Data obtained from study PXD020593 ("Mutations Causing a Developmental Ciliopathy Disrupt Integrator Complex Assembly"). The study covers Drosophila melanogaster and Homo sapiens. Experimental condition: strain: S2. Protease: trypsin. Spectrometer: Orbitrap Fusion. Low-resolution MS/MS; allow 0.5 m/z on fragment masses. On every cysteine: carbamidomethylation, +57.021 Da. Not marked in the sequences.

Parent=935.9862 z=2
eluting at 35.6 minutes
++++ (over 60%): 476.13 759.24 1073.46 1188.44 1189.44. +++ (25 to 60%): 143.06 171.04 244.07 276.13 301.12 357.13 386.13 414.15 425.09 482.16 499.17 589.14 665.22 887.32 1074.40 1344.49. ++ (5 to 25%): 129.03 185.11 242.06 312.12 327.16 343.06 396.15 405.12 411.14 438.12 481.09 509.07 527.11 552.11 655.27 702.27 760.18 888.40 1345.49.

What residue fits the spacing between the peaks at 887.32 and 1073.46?
Measured gap 186.14 versus residue mass 186.08: a match to tryptophan (W).

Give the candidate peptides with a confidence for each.
GIGDALGVDWQGLIAETR
Match confidence: near certain, 99%
Alternatives: none found

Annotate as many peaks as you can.
a2 (143.06), b2 (171.04), y2 (276.13), b4 (343.06), a5 (386.13), b5-18 (396.15), y3 (405.12), b5 (414.15), y4 (476.13), a6 (499.17), b6-18 (509.07), b6 (527.11), y5 (589.14), a8 (655.27), b8-18 (665.22), y6 (702.27), y7 (759.24), y7+i (760.18), y8 (887.32), y8+i (888.40), y9 (1073.46), y9+i (1074.40), y10 (1188.44), y10+i (1189.44), y12 (1344.49), y12+i (1345.49)